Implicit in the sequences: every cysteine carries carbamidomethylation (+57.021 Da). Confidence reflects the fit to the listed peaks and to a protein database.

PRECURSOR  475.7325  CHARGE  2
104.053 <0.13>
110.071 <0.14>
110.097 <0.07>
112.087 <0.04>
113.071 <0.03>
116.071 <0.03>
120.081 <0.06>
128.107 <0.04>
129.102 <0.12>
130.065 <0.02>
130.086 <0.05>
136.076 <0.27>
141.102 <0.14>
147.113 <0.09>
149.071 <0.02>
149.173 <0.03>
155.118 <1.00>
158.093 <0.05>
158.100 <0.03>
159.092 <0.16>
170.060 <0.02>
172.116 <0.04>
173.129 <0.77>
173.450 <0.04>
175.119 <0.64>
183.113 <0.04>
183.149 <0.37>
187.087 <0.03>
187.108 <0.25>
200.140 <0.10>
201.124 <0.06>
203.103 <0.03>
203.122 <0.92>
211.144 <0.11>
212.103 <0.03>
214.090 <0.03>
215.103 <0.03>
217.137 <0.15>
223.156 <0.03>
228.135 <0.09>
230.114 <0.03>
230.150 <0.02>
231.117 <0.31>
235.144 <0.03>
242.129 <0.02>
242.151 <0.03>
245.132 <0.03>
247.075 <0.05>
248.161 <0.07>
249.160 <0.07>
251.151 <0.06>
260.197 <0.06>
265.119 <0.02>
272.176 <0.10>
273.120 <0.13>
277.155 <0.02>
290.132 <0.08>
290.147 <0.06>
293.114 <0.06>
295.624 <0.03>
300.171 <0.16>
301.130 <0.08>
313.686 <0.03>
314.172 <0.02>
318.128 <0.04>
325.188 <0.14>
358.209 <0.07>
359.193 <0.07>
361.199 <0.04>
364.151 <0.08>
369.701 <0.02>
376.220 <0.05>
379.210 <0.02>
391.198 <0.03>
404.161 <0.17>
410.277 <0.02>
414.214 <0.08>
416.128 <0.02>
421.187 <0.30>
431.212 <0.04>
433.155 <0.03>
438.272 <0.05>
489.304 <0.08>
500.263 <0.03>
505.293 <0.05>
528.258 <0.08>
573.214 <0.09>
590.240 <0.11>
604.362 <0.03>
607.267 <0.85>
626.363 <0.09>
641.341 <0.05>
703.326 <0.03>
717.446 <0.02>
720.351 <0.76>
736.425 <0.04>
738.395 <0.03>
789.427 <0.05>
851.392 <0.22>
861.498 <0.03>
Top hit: VMIWMDR
ID confidence: near certain, 99%
Modifications: none
Elemental formula: C42H67N11O10S2
Theoretical neutral mass: 949.4514 Da
Error: -1.0 ppm
Share of listed intensity explained: 47%
Order not fixed by the main ion series: none
Explained peaks: 175.119 is y1 +R | 290.147 is y2 +D | 421.187 is y3 +M | 607.267 is y4 +W | 720.351 is y5 +I | 851.392 is y6 +M | 231.117 is b2 +VM | 158.093 is y1-NH3 | 273.120 is y2-NH3 | 404.161 is y3-NH3 | 590.240 is y4-NH3 | 295.624 is y4-NH3 2+ | 703.326 is y5-NH3 | 203.122 is a2 | 217.137 is int MI-CO | 245.132 is int MI | 247.075 is int MD | 272.176 is int IW-CO | 290.132 is int WM-CO | 300.171 is int IW | 318.128 is int WM | 431.212 is int MIW | 433.155 is int WMD | 104.053 is imm(M) | 112.087 is imm(R-NH3) | 159.092 is imm(W)
Apparently also in the isolation window: SLPINLYHIQTK, charge 3, m/z 476.27; its peaks: 147.113 is y1 | 201.124 is b2 | 248.161 is y2 | 376.220 is y3 | 489.304 is y4 | 626.363 is y5 | 789.427 is y6

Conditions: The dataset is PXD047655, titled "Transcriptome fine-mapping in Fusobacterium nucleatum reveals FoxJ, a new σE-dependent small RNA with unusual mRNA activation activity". The sample was obtained from Fusobacterium nucleatum subsp. nucleatum ATCC 23726. The sample: strain: ATCC 23726; material: cells; genome: NZ_CP028109.1. Proteolytic enzyme: trypsin. The fragmentation method was HCD, and the measurements were made on Orbitrap Fusion.